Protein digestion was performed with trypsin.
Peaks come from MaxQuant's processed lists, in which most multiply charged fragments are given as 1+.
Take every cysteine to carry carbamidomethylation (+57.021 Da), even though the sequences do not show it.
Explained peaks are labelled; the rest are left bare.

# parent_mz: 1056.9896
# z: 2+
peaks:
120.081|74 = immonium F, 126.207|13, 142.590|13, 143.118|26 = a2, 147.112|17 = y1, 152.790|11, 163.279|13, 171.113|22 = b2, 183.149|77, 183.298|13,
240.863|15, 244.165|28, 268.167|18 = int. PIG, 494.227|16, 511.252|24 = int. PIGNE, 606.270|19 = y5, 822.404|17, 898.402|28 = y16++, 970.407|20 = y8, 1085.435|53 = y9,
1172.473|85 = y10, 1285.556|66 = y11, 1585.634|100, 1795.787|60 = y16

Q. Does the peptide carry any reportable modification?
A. No, there is none to report.

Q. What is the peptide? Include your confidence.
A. AVFPIGNEISDNSYTNEDK
Chance of being right: 0.99
Could also be: n/a